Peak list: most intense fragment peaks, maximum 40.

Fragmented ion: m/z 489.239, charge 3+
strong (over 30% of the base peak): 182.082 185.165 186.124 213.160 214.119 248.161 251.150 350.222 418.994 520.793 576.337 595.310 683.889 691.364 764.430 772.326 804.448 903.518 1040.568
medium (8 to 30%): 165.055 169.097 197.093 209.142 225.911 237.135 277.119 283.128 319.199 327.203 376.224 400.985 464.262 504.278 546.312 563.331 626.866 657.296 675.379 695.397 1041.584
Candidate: HGFSLDDVFEATK (probable)
Calculated mass: 1464.6885 Da; Matched intensity: 10%; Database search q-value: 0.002; Precursor neutral mass: 1464.695 Da; Order taken from the database: H1-D6, F9-E10, T12-K13
Ions assigned:
mz,ion
248.16,y2 +TK
319.20,y3 +A
595.31,y5 +FE
657.30,b6
772.33,b7 +D
Probably co-isolated: VNVLHVLDSLQTK (3+), giving b2 214.12, b5 563.33, y5 576.34, y6 691.36, y7 804.45, y8 903.52

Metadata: The protein sample was treated with trypsin for digestion. Run on Q Exactive HF, fragmented with HCD.